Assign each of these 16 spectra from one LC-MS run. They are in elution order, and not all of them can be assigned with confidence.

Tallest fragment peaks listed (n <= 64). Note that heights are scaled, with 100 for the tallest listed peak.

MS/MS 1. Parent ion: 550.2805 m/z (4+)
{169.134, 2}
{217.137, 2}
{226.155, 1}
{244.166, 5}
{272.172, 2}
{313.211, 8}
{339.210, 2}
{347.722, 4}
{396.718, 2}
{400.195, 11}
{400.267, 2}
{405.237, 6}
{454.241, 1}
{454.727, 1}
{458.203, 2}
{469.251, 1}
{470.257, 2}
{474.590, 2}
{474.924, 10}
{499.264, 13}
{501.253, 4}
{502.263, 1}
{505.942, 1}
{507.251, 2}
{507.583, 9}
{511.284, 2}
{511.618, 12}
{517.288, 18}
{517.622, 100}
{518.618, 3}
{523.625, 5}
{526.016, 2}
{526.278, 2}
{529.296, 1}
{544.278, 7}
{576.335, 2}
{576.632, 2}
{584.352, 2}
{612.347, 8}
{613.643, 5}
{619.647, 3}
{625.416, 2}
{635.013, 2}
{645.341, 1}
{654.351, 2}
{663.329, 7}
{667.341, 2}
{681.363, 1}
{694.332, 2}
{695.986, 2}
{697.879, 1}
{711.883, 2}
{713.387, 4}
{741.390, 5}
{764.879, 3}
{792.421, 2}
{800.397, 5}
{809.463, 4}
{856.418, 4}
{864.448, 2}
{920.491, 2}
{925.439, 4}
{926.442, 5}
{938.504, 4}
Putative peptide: KPDQARTTSSADPTSPDLGPR at M+1, probability 30%
Peak identities: 226.155 -> b2; 272.172 -> y2; 470.257 -> y9²⁺; 619.647 -> y18³⁺; 654.351 -> y6; 741.390 -> y7; 856.418 -> y17-NH3²⁺; 926.442 -> b18-NH3²⁺

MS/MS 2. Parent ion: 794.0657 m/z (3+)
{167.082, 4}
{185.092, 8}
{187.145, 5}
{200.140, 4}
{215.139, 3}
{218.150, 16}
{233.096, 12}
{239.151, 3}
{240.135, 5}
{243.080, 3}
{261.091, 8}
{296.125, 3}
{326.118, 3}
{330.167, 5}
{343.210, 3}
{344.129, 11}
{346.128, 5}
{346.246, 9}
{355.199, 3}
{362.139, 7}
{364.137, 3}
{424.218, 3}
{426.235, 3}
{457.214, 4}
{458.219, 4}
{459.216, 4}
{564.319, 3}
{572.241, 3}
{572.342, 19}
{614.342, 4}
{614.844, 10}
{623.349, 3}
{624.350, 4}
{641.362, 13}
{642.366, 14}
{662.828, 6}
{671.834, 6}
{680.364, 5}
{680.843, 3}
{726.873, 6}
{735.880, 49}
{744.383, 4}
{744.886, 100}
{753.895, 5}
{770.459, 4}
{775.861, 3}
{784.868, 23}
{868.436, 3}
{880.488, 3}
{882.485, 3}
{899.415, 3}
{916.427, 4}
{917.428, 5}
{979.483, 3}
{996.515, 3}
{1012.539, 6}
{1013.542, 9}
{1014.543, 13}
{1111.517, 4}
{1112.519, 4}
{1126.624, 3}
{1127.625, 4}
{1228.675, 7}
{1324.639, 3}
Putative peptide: RLLDGEAQGDGLEESLFVTDSK at M+1, probability 20%; or GYSVDVDTEGRVIQRAASYHR at M+1, probability 5%
The evidence is split between these peptides.
Peak identities for the first candidate: 662.828 -> y12²⁺; 1112.519 -> b11; 1324.639 -> y12

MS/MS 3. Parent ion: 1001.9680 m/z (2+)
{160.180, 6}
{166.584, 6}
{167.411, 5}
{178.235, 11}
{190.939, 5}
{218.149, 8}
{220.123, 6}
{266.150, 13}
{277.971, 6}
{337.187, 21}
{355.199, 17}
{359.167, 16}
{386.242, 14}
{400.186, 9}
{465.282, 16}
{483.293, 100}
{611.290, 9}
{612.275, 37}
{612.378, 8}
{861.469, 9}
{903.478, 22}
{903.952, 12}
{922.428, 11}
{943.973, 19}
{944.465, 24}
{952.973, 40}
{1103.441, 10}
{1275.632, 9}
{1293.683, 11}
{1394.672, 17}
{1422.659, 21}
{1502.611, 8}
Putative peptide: N[+0.9840]S[+79.9663]RPSSPVNTPSSQPPAAK, probability 85%
Intensity explained: 62%
Protein: Protein enabled homolog (Enah, Q03173)
Peak identities: 218.149 -> y2; 266.150 -> int PPA; 337.187 -> int PPAA; 386.242 -> y4; 400.186 -> int NTPS; 483.293 -> y5; 612.275 -> b6-H3PO4; 922.428 -> b9-H3PO4; 944.465 -> y18²⁺; 952.973 -> p-H3PO4²⁺; 1103.441 -> b10-H2O; 1293.683 -> y13; 1422.659 -> b14-H3PO4; 1502.611 -> b14-H2O

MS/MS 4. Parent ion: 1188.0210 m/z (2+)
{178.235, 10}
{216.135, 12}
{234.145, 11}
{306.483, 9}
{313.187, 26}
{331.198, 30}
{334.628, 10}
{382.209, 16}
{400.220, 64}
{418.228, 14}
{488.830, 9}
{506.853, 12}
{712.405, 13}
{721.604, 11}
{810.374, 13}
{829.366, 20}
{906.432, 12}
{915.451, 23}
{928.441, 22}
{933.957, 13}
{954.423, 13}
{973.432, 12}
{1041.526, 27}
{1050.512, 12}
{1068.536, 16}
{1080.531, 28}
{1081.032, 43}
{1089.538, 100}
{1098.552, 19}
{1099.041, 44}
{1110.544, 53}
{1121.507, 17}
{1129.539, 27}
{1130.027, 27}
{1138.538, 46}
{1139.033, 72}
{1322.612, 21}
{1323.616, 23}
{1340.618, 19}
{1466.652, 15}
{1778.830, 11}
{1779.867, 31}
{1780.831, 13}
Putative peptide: SPERTEEVLS[+79.9663]PDGSPSKS[+79.9663]PSK at M+1, probability 75%; or SPERTEEVLS[+79.9663]PDGSPS[+79.9663]KSPSK at M+1, probability 10%
Same sequence; the site is what is uncertain.
Protein: Gamma-adducin (Add3, Q9QYB5)
Peak identities for the first candidate: 216.135 -> y2-H2O; 234.145 -> y2; 313.187 -> y3-H2O; 331.198 -> y3; 400.220 -> y4-H3PO4; 712.405 -> y7-H3PO4; 810.374 -> y7; 829.366 -> b7; 928.441 -> b8; 954.423 -> y9; 973.432 -> b18-H3PO4²⁺; 1041.526 -> b9; 1068.536 -> y11-H3PO4; 1110.544 -> b10-H3PO4; 1138.538 -> p-H3PO4²⁺; 1139.033 -> p-H3PO4²⁺ 13C; 1322.612 -> b12-H3PO4; 1323.616 -> b12-H3PO4 13C; 1466.652 -> b14-H3PO4; 1778.830 -> b17-H3PO4

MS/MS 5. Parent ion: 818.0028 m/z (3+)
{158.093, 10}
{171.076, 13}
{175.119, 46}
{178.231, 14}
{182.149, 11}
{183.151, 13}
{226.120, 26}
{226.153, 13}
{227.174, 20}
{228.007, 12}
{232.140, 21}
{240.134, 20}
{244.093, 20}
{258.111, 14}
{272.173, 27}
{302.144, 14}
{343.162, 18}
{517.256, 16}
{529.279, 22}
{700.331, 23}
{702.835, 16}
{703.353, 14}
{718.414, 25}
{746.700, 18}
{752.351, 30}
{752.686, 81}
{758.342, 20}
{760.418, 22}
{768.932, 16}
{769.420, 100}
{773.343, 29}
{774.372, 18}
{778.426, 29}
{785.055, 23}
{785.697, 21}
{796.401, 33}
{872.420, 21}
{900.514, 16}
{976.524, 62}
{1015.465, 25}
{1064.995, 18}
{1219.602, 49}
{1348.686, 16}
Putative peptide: S[+79.9663]QAQDYEC[+57.0215]RSHHVDEQEPR at M+1, probability 70%
Peak identities: 158.093 -> y1-NH3; 175.119 -> y1; 272.173 -> y2; 529.279 -> y4; 773.343 -> y6; 872.420 -> y7

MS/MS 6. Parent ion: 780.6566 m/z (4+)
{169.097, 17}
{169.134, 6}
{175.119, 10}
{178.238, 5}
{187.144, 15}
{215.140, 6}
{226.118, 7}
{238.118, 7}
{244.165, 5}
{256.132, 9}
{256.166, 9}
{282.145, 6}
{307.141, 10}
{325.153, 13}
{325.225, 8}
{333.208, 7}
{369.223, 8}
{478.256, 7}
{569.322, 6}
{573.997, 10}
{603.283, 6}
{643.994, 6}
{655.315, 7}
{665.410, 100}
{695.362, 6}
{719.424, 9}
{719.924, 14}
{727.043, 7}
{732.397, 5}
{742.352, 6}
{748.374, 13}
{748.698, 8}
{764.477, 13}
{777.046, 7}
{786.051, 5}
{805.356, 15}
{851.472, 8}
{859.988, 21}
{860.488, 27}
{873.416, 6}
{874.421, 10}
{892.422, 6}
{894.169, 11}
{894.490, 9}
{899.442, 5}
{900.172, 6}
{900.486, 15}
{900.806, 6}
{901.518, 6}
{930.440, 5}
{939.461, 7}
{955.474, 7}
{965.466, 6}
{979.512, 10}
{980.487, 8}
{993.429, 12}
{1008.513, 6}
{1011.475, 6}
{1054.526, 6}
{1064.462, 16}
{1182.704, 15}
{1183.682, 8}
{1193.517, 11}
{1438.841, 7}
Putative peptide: PASS[+79.9663]PPSQSASPVKPPSPGTPALHVPAKPPR, probability 45%; or PASSPPSQSAS[+79.9663]PVKPPSPGTPALHVPAKPPR, probability 20%; or PASSPPSQS[+79.9663]ASPVKPPSPGTPALHVPAKPPR, probability 10%; or PASSPPS[+79.9663]QSASPVKPPSPGTPALHVPAKPPR, probability 10%
Same sequence; the site is what is uncertain.
Protein: Caskin-1 (Caskin1, Q6P9K8)
Peak identities for the first candidate: 169.097 -> b2; 175.119 -> y1; 238.118 -> b3-H2O; 256.132 -> b3; 282.145 -> int PPS; 325.153 -> b4-H3PO4; 325.225 -> int PVK; 333.208 -> y6²⁺; 369.223 -> y3; 665.410 -> y6; 719.424 -> y14²⁺; 719.924 -> y14²⁺ 13C; 764.477 -> y7; 786.051 -> b24³⁺; 851.472 -> y17-NH3²⁺; 859.988 -> y17²⁺; 860.488 -> y17²⁺ 13C; 892.422 -> b10-H3PO4; 1182.704 -> y11

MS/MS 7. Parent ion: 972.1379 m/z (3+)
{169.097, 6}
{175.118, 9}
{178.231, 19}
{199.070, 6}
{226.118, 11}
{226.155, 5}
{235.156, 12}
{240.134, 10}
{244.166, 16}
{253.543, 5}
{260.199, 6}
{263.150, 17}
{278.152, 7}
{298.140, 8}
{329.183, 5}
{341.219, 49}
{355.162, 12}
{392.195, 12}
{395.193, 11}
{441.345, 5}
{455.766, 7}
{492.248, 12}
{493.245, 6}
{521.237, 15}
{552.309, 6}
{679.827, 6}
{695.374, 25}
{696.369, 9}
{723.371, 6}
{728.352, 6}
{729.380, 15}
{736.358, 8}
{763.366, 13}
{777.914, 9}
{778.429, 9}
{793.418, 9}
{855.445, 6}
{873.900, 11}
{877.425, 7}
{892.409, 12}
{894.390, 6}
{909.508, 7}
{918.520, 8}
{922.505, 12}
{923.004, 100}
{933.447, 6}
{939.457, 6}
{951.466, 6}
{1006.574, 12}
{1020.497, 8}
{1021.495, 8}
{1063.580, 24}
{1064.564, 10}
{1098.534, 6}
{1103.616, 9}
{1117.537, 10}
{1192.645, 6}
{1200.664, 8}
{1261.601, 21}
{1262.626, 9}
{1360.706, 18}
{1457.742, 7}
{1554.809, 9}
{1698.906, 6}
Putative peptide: S[+79.9663]KGSLEITESQSADAEPPPPPKPDLSR at M+1, probability 35%; or SKGS[+79.9663]LEITESQSADAEPPPPPKPDLSR at M+1, probability 10%; or SKGSLEITESQS[+79.9663]ADAEPPPPPKPDLSR at M+1, probability 5%; or SKGSLEITES[+79.9663]QSADAEPPPPPKPDLSR at M+1, probability 5%
Same sequence; the site is what is uncertain.
Peak identities for the first candidate: 175.118 -> y1; 552.309 -> y10²⁺; 909.508 -> y8; 1103.616 -> y10; 1200.664 -> y11

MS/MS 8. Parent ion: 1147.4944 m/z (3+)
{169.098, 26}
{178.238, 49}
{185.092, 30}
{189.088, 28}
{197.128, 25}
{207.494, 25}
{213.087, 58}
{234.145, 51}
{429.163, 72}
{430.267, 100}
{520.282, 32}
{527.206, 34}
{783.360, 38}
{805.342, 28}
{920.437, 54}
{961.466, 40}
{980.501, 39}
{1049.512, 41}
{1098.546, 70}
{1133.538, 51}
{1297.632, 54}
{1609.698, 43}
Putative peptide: TSPDTDSEMLIDQS[+79.9663]PSDDKGHTEENLSPVSK at M+1, probability 40%; or TSPDTDS[+79.9663]EMLIDQSPSDDKGHTEENLSPVSK at M+1, probability 5%
Same sequence; the site is what is uncertain.
Peak identities for the first candidate: 189.088 -> b2; 234.145 -> y2; 429.163 -> int PDTD; 430.267 -> y4; 920.437 -> y17²⁺; 1297.632 -> y12

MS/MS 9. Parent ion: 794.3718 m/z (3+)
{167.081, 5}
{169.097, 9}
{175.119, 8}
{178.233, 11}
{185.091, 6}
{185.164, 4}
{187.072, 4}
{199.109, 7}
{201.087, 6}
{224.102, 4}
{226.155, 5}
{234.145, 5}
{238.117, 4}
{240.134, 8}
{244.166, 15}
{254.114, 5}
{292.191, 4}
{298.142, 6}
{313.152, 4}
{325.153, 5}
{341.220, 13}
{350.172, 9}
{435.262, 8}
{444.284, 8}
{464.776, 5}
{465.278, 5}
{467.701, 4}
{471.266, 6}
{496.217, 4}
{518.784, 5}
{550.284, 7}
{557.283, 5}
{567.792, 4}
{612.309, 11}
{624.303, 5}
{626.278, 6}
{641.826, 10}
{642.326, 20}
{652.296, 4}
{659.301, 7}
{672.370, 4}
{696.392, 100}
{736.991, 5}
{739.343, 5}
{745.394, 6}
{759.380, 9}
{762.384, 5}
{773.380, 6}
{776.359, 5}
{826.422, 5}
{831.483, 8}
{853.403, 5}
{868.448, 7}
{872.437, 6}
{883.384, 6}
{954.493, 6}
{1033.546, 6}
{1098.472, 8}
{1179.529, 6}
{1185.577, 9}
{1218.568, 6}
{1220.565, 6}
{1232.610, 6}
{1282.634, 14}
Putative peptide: ARSTGSAS[+79.9663]TAGAPPSELFPGPGER at M+1, probability 20%; or ARSTGS[+79.9663]ASTAGAPPSELFPGPGER at M+1, probability 20%; or ARS[+79.9663]TGSASTAGAPPSELFPGPGER at M+1, probability 15%; or ARSTGSAST[+79.9663]AGAPPSELFPGPGER at M+1, probability 10%
Same sequence; the site is what is uncertain.
Peak identities for the first candidate: 175.119 -> y1; 298.142 -> y6-NH3²⁺; 612.309 -> y6; 641.826 -> y12²⁺; 642.326 -> y12²⁺ 13C; 759.380 -> y7; 762.384 -> b17-H3PO4²⁺; 1098.472 -> b12; 1185.577 -> y11; 1282.634 -> y12

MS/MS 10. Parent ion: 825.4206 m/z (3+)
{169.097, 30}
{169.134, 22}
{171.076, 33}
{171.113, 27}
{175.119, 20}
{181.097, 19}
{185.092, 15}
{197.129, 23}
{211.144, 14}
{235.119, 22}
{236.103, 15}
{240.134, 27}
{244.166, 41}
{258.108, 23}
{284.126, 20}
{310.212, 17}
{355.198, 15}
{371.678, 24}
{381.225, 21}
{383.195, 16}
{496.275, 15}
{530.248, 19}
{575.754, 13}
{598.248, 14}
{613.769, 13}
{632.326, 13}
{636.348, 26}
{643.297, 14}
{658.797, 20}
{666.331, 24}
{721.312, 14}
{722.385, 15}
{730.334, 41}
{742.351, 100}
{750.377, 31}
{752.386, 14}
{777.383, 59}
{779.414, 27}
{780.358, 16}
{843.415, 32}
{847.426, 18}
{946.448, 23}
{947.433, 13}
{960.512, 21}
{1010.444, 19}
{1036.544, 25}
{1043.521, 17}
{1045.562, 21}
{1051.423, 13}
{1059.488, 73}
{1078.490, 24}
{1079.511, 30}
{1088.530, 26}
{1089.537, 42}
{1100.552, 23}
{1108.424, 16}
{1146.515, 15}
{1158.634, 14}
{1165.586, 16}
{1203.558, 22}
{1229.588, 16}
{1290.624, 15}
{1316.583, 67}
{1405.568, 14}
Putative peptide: VVPLP[+15.9949]GPP[+15.9949]GAAGLP[+15.9949]GSP[+15.9949]GFP[+15.9949]GPQGDR, probability 30%
Peak identities: 175.119 -> y1; 258.108 -> int P[+15.9949]GS; 310.212 -> int VPL; 355.198 -> int AGLP[+15.9949]; 371.678 -> y7²⁺; 530.248 -> y10²⁺; 658.797 -> y13²⁺; 742.351 -> y7; 946.448 -> y9; 1045.562 -> b12; 1059.488 -> y10; 1146.515 -> y11; 1158.634 -> b13; 1203.558 -> y12; 1316.583 -> y13

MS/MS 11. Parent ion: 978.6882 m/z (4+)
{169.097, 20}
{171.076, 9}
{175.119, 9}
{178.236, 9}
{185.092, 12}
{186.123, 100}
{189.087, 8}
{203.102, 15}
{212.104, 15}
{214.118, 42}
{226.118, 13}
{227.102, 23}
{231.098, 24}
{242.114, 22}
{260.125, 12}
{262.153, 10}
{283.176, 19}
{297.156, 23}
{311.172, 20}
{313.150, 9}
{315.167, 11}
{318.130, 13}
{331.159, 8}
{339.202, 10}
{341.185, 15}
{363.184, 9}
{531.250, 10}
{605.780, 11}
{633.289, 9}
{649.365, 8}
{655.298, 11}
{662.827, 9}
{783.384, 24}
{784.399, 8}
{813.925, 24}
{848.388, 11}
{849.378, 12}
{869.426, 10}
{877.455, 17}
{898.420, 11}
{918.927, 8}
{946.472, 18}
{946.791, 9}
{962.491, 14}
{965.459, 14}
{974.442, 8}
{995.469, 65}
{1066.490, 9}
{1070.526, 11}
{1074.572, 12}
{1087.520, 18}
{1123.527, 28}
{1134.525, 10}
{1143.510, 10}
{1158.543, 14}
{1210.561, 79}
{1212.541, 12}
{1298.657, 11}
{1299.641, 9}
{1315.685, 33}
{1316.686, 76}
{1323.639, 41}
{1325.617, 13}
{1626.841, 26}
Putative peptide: NVTESS[+79.9663]SFSGGDN[+0.9840]PHVLYSPEFRISGAPDKYESEK, probability 25%; or NVTESSSFSGGDNPHVLYS[+79.9663]PEFRISGAPDKYESEK at M+1, probability 25%; or NVTESSSFSGGDNPHVLY[+79.9663]SPEFRISGAPDKYESEK at M+1, probability 20%; or NVTESS[+79.9663]SFSGGDNPHVLYSPEFRISGAPDKYESEK at M+1, probability 5%
Peak identities for the first candidate: 169.097 -> int AP; 185.092 -> int SP; 186.123 -> a2; 203.102 -> int TE-CO; 214.118 -> b2; 226.118 -> int GAP; 227.102 -> int PE; 231.098 -> int TE; 297.156 -> b3-H2O; 313.150 -> int SGAP; 315.167 -> b3; 318.130 -> int TES; 341.185 -> int PDK; 363.184 -> y3; 531.250 -> b5; 605.780 -> y11²⁺; 633.289 -> int PDKYE; 655.298 -> y5; 783.384 -> y6; 813.925 -> y14²⁺; 869.426 -> y15-H2O²⁺; 898.420 -> y7; 974.442 -> p-NH3⁴⁺; 995.469 -> y8; 1066.490 -> y9; 1123.527 -> y10; 1210.561 -> y11; 1323.639 -> y12; 1626.841 -> y14

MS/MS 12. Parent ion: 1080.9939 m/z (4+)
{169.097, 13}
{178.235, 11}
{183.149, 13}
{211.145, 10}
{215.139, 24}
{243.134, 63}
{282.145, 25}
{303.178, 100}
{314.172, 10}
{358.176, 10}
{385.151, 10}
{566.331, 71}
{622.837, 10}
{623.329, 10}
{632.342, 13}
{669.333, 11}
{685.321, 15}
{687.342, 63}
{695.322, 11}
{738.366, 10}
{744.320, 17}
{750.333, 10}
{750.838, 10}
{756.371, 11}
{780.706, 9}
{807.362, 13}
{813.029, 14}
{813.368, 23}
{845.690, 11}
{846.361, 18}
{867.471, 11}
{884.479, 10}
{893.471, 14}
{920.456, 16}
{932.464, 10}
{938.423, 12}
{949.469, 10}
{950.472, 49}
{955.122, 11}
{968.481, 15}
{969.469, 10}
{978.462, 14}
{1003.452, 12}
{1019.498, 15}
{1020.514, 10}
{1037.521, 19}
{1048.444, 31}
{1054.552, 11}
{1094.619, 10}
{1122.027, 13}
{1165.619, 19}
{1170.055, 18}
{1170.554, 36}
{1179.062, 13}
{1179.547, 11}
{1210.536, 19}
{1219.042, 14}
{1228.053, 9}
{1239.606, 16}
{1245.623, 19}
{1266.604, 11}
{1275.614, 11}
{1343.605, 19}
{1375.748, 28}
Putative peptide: LEAPPS[+79.9663]PSLGSGLGSKPLPPYPTEPSSPERS[+79.9663]PPS[+79.9663]PATDQR, probability 65%; or LEAPPSPSLGSGLGS[+79.9663]KPLPPYPTEPSSPERS[+79.9663]PPS[+79.9663]PATDQR, probability 10%; or LEAPPS[+79.9663]PSLGSGLGSKPLPPYPTEPSS[+79.9663]PERSPPS[+79.9663]PATDQR, probability 5%
Same sequence; the site is what is uncertain.
Peak identities for the first candidate: 215.139 -> a2; 243.134 -> b2; 303.178 -> y2; 314.172 -> b3; 358.176 -> int PPY; 669.333 -> y6-H2O; 685.321 -> int PPYPTE; 687.342 -> y6; 750.333 -> y13-H3PO4²⁺; 750.838 -> y13-H3PO4²⁺ 13C; 884.479 -> b19-H3PO4²⁺; 950.472 -> y9-H3PO4; 1048.444 -> y9; 1228.053 -> y22-H3PO4²⁺

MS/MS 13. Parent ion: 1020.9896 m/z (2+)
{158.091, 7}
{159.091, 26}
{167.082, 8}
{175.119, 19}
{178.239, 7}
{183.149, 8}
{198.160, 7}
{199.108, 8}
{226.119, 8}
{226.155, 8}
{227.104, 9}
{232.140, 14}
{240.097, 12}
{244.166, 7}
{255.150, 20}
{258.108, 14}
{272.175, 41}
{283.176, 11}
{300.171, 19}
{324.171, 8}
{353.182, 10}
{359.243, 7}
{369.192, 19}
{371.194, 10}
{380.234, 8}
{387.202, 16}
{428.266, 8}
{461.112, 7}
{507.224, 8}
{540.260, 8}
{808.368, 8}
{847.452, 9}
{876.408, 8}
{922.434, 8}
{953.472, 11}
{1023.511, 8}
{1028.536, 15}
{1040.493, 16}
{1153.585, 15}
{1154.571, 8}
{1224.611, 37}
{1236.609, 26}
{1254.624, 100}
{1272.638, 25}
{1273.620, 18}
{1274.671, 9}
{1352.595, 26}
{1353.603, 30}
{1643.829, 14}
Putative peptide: WLSTSIPEAQWQSS[+79.9663]LAR at M+1, probability 60%; or WLSTSIPEAQWQS[+79.9663]SLAR at M+1, probability 5%
Same sequence; the site is what is uncertain.
Peak identities for the first candidate: 158.091 -> y1-NH3; 159.091 -> immonium W; 175.119 -> y1; 199.108 -> int PE-CO; 227.104 -> int PE; 272.175 -> a2; 300.171 -> b2; 359.243 -> y3; 369.192 -> b3-H2O; 387.202 -> b3; 428.266 -> y4-H3PO4; 1028.536 -> y9-H3PO4; 1254.624 -> y11-H3PO4; 1352.595 -> y11; 1353.603 -> y11 13C

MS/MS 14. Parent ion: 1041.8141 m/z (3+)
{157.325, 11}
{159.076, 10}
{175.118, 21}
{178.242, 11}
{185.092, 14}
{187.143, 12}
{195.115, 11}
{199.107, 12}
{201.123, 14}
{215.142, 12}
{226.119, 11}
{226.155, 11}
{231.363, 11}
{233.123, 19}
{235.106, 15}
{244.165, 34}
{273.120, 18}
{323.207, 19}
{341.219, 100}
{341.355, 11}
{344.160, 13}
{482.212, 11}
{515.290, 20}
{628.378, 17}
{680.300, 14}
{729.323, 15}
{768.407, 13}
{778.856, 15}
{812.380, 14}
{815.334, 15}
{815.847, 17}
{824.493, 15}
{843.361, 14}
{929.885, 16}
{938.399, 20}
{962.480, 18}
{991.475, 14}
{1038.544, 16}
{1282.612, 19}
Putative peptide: ASGQSFEVILKS[+79.9663]PSDLS[+79.9663]PES[+79.9663]PVLSSPPK, probability 45%; or ASGQSFEVILKSPS[+79.9663]DLS[+79.9663]PES[+79.9663]PVLSSPPK, probability 10%; or ASGQS[+79.9663]FEVILKSPSDLS[+79.9663]PES[+79.9663]PVLSSPPK, probability 10%; or ASGQSFEVILKS[+79.9663]PS[+79.9663]DLSPES[+79.9663]PVLSSPPK, probability 5%
Same sequence; the site is what is uncertain.
Peak identities for the first candidate: 159.076 -> b2; 226.155 -> y2-H2O; 244.165 -> y2; 273.120 -> int SGQ; 323.207 -> y3-H2O; 341.219 -> y3; 344.160 -> b4; 515.290 -> y5; 628.378 -> y6; 824.493 -> y8; 991.475 -> y9

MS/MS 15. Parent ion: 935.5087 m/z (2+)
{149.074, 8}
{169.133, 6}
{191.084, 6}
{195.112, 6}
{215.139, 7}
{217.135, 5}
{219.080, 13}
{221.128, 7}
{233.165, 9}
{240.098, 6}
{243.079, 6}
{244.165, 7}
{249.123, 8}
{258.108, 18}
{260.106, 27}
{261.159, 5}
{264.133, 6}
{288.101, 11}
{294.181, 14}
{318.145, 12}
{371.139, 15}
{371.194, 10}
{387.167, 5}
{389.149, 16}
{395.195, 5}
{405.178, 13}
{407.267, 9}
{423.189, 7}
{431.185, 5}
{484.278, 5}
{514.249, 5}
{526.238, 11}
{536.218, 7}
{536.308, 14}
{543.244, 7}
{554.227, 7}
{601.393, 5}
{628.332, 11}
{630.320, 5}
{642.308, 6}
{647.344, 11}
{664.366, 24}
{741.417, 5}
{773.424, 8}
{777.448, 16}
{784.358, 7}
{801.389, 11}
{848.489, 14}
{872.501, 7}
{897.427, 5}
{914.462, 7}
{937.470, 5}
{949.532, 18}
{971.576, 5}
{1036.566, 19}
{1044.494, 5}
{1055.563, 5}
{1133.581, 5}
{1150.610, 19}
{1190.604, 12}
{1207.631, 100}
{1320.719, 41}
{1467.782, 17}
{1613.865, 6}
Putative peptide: no confident match

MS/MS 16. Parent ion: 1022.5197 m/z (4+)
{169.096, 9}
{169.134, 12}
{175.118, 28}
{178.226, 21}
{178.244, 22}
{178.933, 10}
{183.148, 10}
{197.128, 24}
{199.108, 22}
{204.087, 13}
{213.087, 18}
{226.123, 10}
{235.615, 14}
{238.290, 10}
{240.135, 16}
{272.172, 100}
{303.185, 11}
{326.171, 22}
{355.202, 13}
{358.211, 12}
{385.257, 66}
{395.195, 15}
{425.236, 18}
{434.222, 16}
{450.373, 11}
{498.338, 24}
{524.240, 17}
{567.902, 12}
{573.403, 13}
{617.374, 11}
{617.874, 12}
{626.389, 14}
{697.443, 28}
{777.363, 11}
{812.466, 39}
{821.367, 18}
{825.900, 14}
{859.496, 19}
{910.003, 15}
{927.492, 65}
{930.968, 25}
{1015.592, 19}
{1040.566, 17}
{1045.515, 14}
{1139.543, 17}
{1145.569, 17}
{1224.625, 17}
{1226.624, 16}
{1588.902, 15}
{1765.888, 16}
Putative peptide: SAPVLIHTSKPFLPDIVLTPLS[+79.9663]DELS[+79.9663]DIDDAQILPR at M+1, probability 30%; or SAPVLIHTSKPFLPDIVLT[+79.9663]PLSDELS[+79.9663]DIDDAQILPR at M+1, probability 20%; or SAPVLIHTS[+79.9663]KPFLPDIVLTPLSDELS[+79.9663]DIDDAQILPR at M+1, probability 10%; or SAPVLIHT[+79.9663]SKPFLPDIVLTPLSDELS[+79.9663]DIDDAQILPR at M+1, probability 5%
Same sequence; the site is what is uncertain.
Peak identities for the first candidate: 169.096 -> int AP; 169.134 -> int PV-CO; 175.118 -> y1; 197.128 -> int PV; 199.108 -> int TP; 213.087 -> int PD; 272.172 -> y2; 326.171 -> int LPD; 355.202 -> b4; 358.211 -> int PFL; 385.257 -> y3; 498.338 -> y4; 626.389 -> y5; 697.443 -> y6; 812.466 -> y7; 927.492 -> y8; 1015.592 -> b19²⁺; 1040.566 -> y9; 1224.625 -> y11-H3PO4

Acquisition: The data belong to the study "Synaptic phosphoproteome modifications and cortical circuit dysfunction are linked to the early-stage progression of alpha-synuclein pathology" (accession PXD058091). Sample from Mus musculus. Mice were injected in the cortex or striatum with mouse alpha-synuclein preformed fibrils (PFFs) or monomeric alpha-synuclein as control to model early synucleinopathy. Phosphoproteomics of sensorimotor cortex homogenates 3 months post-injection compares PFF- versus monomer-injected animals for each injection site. The sample: strain: C57; material: sensorimotor cortex homogenate; treatment: monomeric alpha-synuclein (control); time: 3 months post-injection; extract: phosphopeptide enrichment (PolyMAC). Enzyme: trypsin. The peptide ions were fragmented by HCD; the mass spectrometer was Orbitrap Fusion Lumos.